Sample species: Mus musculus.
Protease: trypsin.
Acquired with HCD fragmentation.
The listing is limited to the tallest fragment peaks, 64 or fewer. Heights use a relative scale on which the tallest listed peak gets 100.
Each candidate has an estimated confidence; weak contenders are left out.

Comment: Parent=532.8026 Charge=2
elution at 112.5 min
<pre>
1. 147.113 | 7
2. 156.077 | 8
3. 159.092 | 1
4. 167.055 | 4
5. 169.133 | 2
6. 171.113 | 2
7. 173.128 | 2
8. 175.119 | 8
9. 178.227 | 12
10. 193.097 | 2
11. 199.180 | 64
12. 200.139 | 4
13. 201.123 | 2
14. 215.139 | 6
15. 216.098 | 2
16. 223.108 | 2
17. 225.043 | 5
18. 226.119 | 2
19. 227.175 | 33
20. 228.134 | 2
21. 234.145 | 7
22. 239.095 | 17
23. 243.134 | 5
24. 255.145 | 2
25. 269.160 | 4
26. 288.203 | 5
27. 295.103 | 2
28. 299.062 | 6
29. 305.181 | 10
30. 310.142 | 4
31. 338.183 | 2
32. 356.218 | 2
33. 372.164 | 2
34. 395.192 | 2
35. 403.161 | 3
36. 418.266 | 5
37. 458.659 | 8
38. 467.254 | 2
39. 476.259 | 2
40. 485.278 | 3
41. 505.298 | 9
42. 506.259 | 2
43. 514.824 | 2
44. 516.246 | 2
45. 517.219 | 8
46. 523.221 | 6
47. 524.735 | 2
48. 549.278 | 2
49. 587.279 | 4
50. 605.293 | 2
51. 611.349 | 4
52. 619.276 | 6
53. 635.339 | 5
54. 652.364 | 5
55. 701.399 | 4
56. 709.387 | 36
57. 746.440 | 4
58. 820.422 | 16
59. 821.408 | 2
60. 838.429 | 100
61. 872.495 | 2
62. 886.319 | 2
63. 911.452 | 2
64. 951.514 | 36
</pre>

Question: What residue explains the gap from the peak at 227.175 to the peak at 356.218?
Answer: The observed gap, 129.043, agrees with the residue mass of glutamate (E), 129.043.

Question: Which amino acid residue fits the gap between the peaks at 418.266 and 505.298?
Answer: A gap of 87.032 fits serine (S), residue mass 87.032.

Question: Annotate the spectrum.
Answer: 147.113: y1 +K, 234.145: y2 +S, 305.181: y3 +A, 418.266: y4 +L, 505.298: y5 +S, 652.364: y6 +F, 709.387: y7 +G, 838.429: y8 +E, 951.514: y9 +L, 476.259: y9^2, 227.175: b2 +IL, 356.218: b3 +E, 635.339: y6-NH3, 820.422: y8-H2O, 821.408: y8-NH3, 467.254: y9-H2O^2, 199.180: a2, 173.128: int. SL-CO, 201.123: int. SL, 215.139: int. LE-CO, 243.134: int. LE

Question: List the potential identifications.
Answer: ILEGFSLASK (secure, 99%)

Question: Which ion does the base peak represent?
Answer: The annotation at m/z 838.429 is y8, which stands for the last 8 residues (EGFSLASK), charge 1+.